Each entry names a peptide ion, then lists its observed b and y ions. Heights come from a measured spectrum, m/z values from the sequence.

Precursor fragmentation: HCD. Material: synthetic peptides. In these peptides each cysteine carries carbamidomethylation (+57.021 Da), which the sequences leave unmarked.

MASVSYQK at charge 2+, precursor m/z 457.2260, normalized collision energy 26
<peaks>
147.113/4% "y1",
203.085/45% "b2",
275.171/5% "y2",
290.117/8% "b3",
312.671/1% "y5++",
356.187/1% "y6++",
389.185/1% "b4",
391.706/1% "y7++",
438.235/5% "y3",
476.217/1% "b5",
525.267/27% "y4",
624.335/13% "y5",
639.281/1% "b6",
711.367/100% "y6",
767.339/1% "b7",
782.404/55% "y7"
</peaks>

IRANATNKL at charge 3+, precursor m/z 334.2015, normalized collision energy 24
<peaks>
132.102/6% "y1",
135.600/1% "b2++",
171.118/1% "b3++",
187.624/1% "y3++",
228.140/12% "b4++",
238.147/7% "y4++",
260.197/22% "y2",
263.658/5% "b5++",
270.192/16% "b2",
273.666/4% "y5++",
314.182/4% "b6++",
341.230/12% "b3",
374.240/60% "y3",
435.251/28% "b8++",
444.257/38% "y8++",
455.272/100% "b4",
475.287/48% "y4",
526.310/37% "b5",
546.325/11% "y5",
627.357/3% "b6",
731.405/1% "y7",
741.400/2% "b7"
</peaks>

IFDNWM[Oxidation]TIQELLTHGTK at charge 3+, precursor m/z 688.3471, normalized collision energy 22
<peaks>
147.113/1% "y1",
248.160/1% "y2",
261.160/28% "b2",
305.182/2% "y3",
376.187/6% "b3",
385.232/1% "y7++",
442.241/2% "y4",
449.753/1% "y8++",
490.230/2% "b4",
513.783/2% "y9++",
543.289/3% "y5",
570.325/1% "y10++",
620.848/3% "y11++",
656.373/4% "y6",
676.309/2% "b5",
694.366/10% "y12++",
769.457/2% "y7",
787.406/9% "y13++",
823.344/1% "b6",
844.427/13% "y14++",
879.930/1% "b14++",
898.499/3% "y8",
901.941/100% "y15++",
908.440/1% "b15++",
924.392/1% "b7",
958.964/1% "b16++",
975.475/36% "y16++",
1026.558/4% "y9",
1037.476/1% "b8",
1139.642/1% "y10",
1240.690/1% "y11",
1294.577/1% "b10",
1407.661/1% "b11"
</peaks>

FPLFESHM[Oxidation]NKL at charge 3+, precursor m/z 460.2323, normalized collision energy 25
<peaks>
132.102/10% "y1",
245.128/12% "b2",
260.197/2% "y2",
358.213/4% "b3",
373.187/10% "y6++",
374.240/2% "y3",
429.711/2% "b7++",
437.708/5% "y7++",
505.281/2% "b4",
511.242/38% "y8++",
521.275/6% "y4",
567.784/65% "y9++",
616.311/100% "y10++",
624.298/3% "b10++",
634.324/2% "b5",
658.334/3% "y5",
745.366/7% "y6",
874.409/8% "y7",
1021.477/9% "y8"
</peaks>

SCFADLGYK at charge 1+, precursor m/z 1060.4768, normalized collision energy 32
<peaks>
147.113/16% "y1",
248.070/33% "b2",
310.176/15% "y2",
367.198/81% "y3",
395.138/15% "b3",
466.175/7% "b4",
480.282/100% "y4",
581.202/23% "b5",
595.309/35% "y5",
666.346/18% "y6",
694.286/7% "b6",
751.308/8% "b7"
</peaks>

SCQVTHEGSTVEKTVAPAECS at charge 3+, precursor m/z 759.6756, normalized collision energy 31
<peaks>
106.050/6% "y1",
248.070/48% "b2",
266.081/100% "y2",
376.129/17% "b3",
395.123/9% "y3",
475.197/9% "b4",
563.213/56% "y5",
634.250/18% "y6",
713.304/13% "b6",
772.854/10% "b14++",
822.388/16% "b15++",
842.346/23% "b7",
857.907/45% "b16++",
906.433/9% "b17++",
941.952/26% "b18++",
962.461/7% "y9",
986.400/12% "b9",
1006.473/20% "b19++",
1087.447/15% "b10",
1186.516/23% "b11",
1315.558/33% "b12",
1714.807/5% "b16"
</peaks>

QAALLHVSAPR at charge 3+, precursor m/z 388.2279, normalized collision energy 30
<peaks>
172.108/5% "y3++",
175.119/14% "y1",
200.103/1% "b2",
272.172/10% "y2",
333.688/72% "y6++",
343.209/9% "y3",
384.224/1% "b4",
390.230/30% "y7++",
430.241/100% "y4",
446.772/13% "y8++",
482.290/18% "y9++",
517.809/3% "y10++",
529.309/99% "y5",
666.368/31% "y6",
779.452/9% "y7",
892.536/1% "y8"
</peaks>

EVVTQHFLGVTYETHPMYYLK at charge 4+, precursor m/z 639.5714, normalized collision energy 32
<peaks>
147.113/36% "y1",
229.118/26% "b2",
260.197/18% "y2",
293.665/1% "y4++",
328.187/2% "b3",
407.712/6% "y6++",
421.214/1% "b7++",
423.260/13% "y3",
429.234/1% "b4",
448.881/2% "y10+++",
476.241/13% "y7++",
482.564/1% "y11+++",
526.765/15% "y8++",
586.324/11% "y4",
591.287/14% "y9++",
666.998/36% "y16+++",
672.818/33% "y10++",
694.352/6% "b6",
709.684/2% "y17+++",
717.364/8% "y5",
723.342/59% "y11++",
743.366/35% "y18+++",
772.876/7% "y12++",
776.389/28% "y19+++",
801.387/39% "y13++",
809.412/2% "y20+++",
814.417/100% "y6",
841.420/2% "b7",
857.929/18% "y14++",
931.463/17% "y15++",
951.476/17% "y7",
999.993/17% "y16++",
1052.523/18% "y8",
1181.566/14% "y9",
1344.629/8% "y10",
1445.677/8% "y11",
1601.767/2% "y13",
1714.851/1% "y14"
</peaks>

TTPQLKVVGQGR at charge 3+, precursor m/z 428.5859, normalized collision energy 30
<peaks>
203.103/25% "b2",
232.140/3% "y2",
258.648/3% "y5++",
360.199/4% "y3",
372.230/3% "y7++",
417.220/42% "y4",
428.772/7% "y8++",
492.801/11% "y9++",
516.289/37% "y5",
541.327/100% "y10++",
591.851/4% "y11++",
615.357/33% "y6",
743.452/23% "y7",
768.461/1% "b7",
856.536/31% "y8",
984.595/3% "y9"
</peaks>

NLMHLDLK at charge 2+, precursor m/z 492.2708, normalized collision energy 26
<peaks>
147.113/19% "y1",
228.134/36% "b2",
260.197/100% "y2",
359.175/10% "b3",
375.224/7% "y3",
378.707/13% "y6++",
435.249/15% "y7++",
488.308/11% "y4",
496.234/9% "b4",
609.318/6% "b5",
625.367/42% "y5",
724.345/86% "b6",
756.407/86% "y6",
837.429/11% "b7",
869.491/4% "y7"
</peaks>

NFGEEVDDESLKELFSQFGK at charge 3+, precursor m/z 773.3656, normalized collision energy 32
<peaks>
147.113/56% "y1",
204.134/37% "y2",
262.119/61% "b2",
319.140/18% "b3",
351.203/38% "y3",
566.293/40% "y5",
713.362/21% "y6",
764.388/38% "y13++",
821.902/48% "y14++",
871.436/33% "y15++",
935.957/32% "y16++",
955.488/32% "y8",
1000.478/18% "y17++",
1028.989/100% "y18++",
1083.583/28% "y9",
1283.699/16% "y11",
1642.796/24% "y14"
</peaks>

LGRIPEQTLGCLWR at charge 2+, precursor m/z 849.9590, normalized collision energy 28
<peaks>
175.119/78% "y1",
327.214/65% "b3",
361.198/11% "y2",
440.298/34% "b4",
474.282/10% "y3",
630.314/28% "y10++",
666.393/42% "b6",
691.334/9% "y5",
1033.525/29% "y8",
1225.636/10% "b11",
1259.620/100% "y10",
1338.720/15% "b12",
1372.704/29% "y11",
1524.799/19% "b13"
</peaks>

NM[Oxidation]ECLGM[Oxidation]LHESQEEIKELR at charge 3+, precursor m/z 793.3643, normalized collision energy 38
<peaks>
175.119/50% "y1",
262.086/100% "b2",
288.203/88% "y2",
391.128/18% "b3",
417.246/26% "y3",
545.341/47% "y4",
551.159/7% "b4",
658.425/44% "y5",
699.355/60% "y11++",
755.897/20% "y12++",
787.467/35% "y6",
857.925/24% "y14++",
916.510/43% "y7",
994.482/7% "y16++",
1044.568/25% "y8",
1131.600/93% "y9",
1260.643/83% "y10",
1397.702/38% "y11"
</peaks>